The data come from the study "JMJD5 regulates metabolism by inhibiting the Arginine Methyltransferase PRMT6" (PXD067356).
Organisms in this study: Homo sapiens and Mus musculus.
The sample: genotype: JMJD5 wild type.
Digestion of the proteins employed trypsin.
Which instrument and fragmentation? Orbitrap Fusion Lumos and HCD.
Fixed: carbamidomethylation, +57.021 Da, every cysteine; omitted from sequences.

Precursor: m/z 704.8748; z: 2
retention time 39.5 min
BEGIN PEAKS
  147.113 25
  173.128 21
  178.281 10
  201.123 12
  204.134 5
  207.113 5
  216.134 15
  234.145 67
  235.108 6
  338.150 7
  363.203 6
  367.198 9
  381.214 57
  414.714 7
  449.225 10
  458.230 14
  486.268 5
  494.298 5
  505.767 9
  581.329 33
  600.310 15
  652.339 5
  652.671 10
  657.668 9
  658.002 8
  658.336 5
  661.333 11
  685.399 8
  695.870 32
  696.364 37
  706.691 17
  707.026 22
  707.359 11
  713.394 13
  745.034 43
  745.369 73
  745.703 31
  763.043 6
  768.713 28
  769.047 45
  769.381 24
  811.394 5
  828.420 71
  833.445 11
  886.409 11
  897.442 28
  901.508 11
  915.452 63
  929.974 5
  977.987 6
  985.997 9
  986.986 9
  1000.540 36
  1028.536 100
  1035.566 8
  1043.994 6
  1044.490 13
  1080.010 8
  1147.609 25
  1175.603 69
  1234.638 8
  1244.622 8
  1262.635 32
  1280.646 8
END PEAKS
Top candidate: RESLNIDSIFSK 99%
PTMs: none
Molecular formula: C61H101N17O21
Calculated mass: 1407.7358 Da
Error: -0.5 ppm
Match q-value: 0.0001
Precursor neutral mass: 1407.735 Da
Peak identities: y1 (147.113) | int. SL-CO (173.128) | int. SL (201.123) | int. FS-CO (207.113) | y2-H2O (216.134) | y2 (234.145) | int. FS (235.108) | y3-H2O (363.203) | y3 (381.214) | b7++ (414.714) | b8-H2O++ (449.225) | b8++ (458.230) | b4 (486.268) | y4 (494.298) | b9-H2O++ (505.767) | y5 (581.329) | b5 (600.310) | a6 (685.399) | precursor-H2O++ (695.870) | b6 (713.394) | b7-NH3 (811.394) | b7 (828.420) | b8-H2O (897.442) | b8 (915.452) | a9 (1000.540) | b9 (1028.536) | a10 (1147.609) | b10 (1175.603) | y11-H2O (1234.638) | b11-H2O (1244.622) | b11 (1262.635)